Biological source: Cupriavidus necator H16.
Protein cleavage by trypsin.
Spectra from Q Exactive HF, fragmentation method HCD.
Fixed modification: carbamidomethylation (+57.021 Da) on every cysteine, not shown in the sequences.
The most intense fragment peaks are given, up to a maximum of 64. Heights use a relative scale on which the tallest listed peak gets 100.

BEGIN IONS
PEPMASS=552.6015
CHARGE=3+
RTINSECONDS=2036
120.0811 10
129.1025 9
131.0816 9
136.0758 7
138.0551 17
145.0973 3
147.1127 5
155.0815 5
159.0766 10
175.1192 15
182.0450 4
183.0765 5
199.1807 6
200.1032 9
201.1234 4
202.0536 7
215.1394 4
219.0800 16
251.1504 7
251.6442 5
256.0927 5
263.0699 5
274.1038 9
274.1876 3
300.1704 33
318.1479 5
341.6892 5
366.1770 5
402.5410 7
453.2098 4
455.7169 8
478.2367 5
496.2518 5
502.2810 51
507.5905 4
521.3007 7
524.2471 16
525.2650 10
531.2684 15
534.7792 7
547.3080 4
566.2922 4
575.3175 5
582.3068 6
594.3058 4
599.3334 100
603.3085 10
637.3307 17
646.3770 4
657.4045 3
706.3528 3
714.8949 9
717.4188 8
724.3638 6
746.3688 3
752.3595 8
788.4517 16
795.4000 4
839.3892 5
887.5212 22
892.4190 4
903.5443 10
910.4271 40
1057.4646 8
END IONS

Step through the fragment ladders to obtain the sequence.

The precursor m/z of 552.6015 at charge 3+ translates to a neutral mass of 1654.783 Da.

From a start of water plus a proton (19.018), the y ions read from the C-terminal end:
y1 175.1192: +156.1014 = R
y2 274.1876: +99.0684 = V
y4 502.2810: +228.0934 = a gap consistent with D + L/I, or E + V, or M + P, or N + N
y5 599.3334: +97.0524 = P
y6 746.3688: +147.0354 = M(+15.99)
Subtract the last y ion from the whole peptide (MH+): 909.42 = an open gap

b series from the N-terminal end, starting value H+ (1.007):
b2 159.0766: +158.0693 = a gap consistent with A + S, or G + T
b3 274.1038: +115.0272 = D
b5 524.2471: +250.1433 = a gap consistent with H + L/I
b6 637.3307: +113.0836 = L/I
b7 724.3638: +87.0331 = S
b8 795.4000: +71.0362 = A
b9 910.4271: +115.0271 = D
b10 1057.4646: +147.0375 = M(+15.99)

The steps fix [158.0693 Da]D[250.1433 Da]LSADM[Oxidation]P[228.0934 Da]VR, where a mass stands for residues that they leave open. L = Leu or Ile.

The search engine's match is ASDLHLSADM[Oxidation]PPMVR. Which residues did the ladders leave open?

AS weighs 158.069, for the gap of 158.0693.
LH weighs 250.143, for the gap of 250.1433.
PM weighs 228.093, for the gap of 228.0934.
The peptide's calculated mass is 1654.781 Da.

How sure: 0.99
Peak assignments: a2 (131.0816) | b2 (159.0766) | y1 (175.1192) | internal LS (201.1234) | internal LH (251.1504) | y4 2+ (251.6442) | b3-H2O (256.0927) | internal DM[Oxidation] (263.0699) | b3 (274.1038) | y2 (274.1876) | y5 2+ (300.1704) | internal DLH (366.1770) | internal SDLH (453.2098) | b9 2+ (455.7169) | a5 (496.2518) | y4 (502.2810) | b5 (524.2471) | precursor-CH4SO 3+ (531.2684) | y5-NH3 (582.3068) | y5 (599.3334) | b6 (637.3307) | b7-H2O (706.3528) | b7 (724.3638) | y6 (746.3688) | b8 (795.4000) | b9-H2O (892.4190) | b9 (910.4271) | b10 (1057.4646)
Probable co-eluting peptide: AM[Oxidation]VAAVLEASK (2+), giving y1 (147.1127) | b2 (219.0800) | b3 (318.1479) | y5 (547.3080) | y6 (646.3770) | y7 (717.4188) | y8 (788.4517) | y9 (887.5212)